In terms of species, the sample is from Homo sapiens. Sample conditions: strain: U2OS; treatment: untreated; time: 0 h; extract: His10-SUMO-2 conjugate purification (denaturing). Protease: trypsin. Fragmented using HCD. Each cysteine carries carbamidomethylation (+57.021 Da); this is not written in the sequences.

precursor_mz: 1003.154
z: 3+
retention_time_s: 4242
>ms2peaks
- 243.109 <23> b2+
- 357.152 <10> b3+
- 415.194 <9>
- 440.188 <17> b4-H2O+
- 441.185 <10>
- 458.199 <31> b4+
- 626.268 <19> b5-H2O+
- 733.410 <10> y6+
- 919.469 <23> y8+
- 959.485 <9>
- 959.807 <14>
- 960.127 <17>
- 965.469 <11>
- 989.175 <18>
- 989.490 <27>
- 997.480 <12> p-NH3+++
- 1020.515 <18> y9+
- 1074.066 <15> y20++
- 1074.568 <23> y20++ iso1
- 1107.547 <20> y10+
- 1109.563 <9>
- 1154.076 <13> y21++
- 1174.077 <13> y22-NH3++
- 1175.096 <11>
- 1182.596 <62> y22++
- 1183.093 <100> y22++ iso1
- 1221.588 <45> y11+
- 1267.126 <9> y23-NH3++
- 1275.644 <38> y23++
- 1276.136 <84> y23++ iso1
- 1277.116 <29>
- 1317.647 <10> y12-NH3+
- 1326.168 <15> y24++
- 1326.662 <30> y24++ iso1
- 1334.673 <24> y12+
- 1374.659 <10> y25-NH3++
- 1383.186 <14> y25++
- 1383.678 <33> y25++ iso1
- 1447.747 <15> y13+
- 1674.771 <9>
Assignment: [Carbamyl]-AQNTWGCGNSLRTALINSTGEEVAMRK - 99%
PTMs: carbamylation on the N-terminus
Intensity explained: 81%
Bonds covered: 13 of 26
Protein's organism: Homo sapiens
Neutral mass: 3006.440 Da